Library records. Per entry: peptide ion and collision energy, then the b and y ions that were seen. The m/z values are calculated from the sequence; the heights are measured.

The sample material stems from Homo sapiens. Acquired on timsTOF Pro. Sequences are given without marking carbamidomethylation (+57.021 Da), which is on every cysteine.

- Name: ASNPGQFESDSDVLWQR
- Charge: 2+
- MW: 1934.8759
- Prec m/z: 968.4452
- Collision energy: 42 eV
Ion m/z      rel. int.    annotation
427.194      57.0         b5+
489.257      25.0         y3+
555.252      78.0         b6+
602.341      26.0         y4+
701.409      20.0         y5+
702.321      100.0        b7+
831.363      56.0         b8+
903.468      25.0         y7+
1447.634     41.0         b14+
1566.718     21.0         y13+

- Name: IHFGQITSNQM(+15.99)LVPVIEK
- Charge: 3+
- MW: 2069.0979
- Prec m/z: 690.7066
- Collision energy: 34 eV
Ion m/z      rel. int.    annotation
251.150      68.4         b2+
276.155      83.2         y2+
389.239      30.5         y3+
398.219      88.4         b3+
399.219      14.7         b7++
488.308      48.4         y4+
499.756      71.6         b9++
563.786      44.2         b10++
583.299      83.2         b5+
585.361      54.7         y5+
637.303      51.6         b11++
684.429      100.0        y6+
696.383      36.8         b6+
797.430      30.5         b7+
797.513      52.6         y7+
884.462      46.3         b8+
944.549      58.9         y8+
998.505      36.8         b9+
1126.564     41.1         b10+

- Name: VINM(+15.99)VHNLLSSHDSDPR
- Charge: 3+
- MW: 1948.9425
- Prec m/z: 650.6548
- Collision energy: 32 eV
Ion m/z      rel. int.    annotation
272.172      100.0        y2+
327.203      16.3         b3+
387.199      18.7         y3+
412.708      28.4         b7++
474.231      15.2         y4+
474.238      18.3         b4+
573.307      7.6          b5+
589.258      15.2         y5+
620.799      34.3         y11++
681.353      15.2         b12++
689.329      24.2         y12++
710.365      22.5         b6+
738.863      10.0         y13++
738.867      13.8         b13++
782.383      33.6         b14++
813.349      10.4         y7+
839.896      47.8         b15++
869.402      33.2         y15++
900.381      8.3          y8+
925.944      29.4         y16++
937.492      8.6          b8+
1013.465     11.8         y9+
1050.576     10.7         b9+
1126.549     8.3          y10+
1137.609     3.5          b10+
1224.641     9.7          b11+
1377.651     17.3         y12+

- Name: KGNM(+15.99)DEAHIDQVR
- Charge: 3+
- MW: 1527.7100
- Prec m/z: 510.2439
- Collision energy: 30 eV
Ion m/z      rel. int.    annotation
384.212      59.0         y6++
402.246      39.6         y3+
419.730      25.8         y7++
447.202      20.3         b4+
450.187      13.8         b8++
484.251      16.1         y8++
517.273      100.0        y4+
541.765      34.1         y9++
562.229      65.4         b5+
564.243      30.0         b10++
615.283      36.9         y10++
628.272      28.1         b11++
630.357      86.6         y5+
691.272      14.3         b6+
700.815      38.3         y12++
762.309      18.9         b7+
767.416      29.5         y6+
838.453      15.7         y7+
967.496      24.4         y8+
1082.522     21.7         y9+
1127.479     12.4         b10+

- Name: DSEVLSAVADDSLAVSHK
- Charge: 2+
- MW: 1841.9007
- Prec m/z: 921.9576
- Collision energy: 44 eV
Ion m/z      rel. int.    annotation
284.172      42.0         y2+
332.109      29.0         b3+
371.204      71.0         y3+
431.177      100.0        b4+
470.272      47.3         y4+
541.309      15.3         y5+
544.261      34.4         b5+
631.293      32.8         b6+
654.393      35.1         y6+
702.330      38.9         b7+
741.425      48.1         y7+
801.399      18.3         b8+
856.452      8.4          y8+
872.436      50.4         b9+
971.479      33.6         y9+
1042.516     19.1         y10+
1141.585     29.0         y11+
1212.622     38.2         y12+
1299.654     18.3         y13+
1412.738     50.4         y14+

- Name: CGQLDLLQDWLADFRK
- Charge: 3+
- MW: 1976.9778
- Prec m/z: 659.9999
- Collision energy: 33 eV
Ion m/z      rel. int.    annotation
346.118      45.5         b3+
450.282      100.0        y3+
525.772      80.0         y8++
574.229      43.6         b5+
636.346      80.9         y5+
749.430      66.4         y6+
760.399      63.6         y12++
816.941      76.4         y13++
909.481      46.4         y15++
935.510      10.0         y7+
1043.483     39.1         b9+
1050.537     18.2         y8+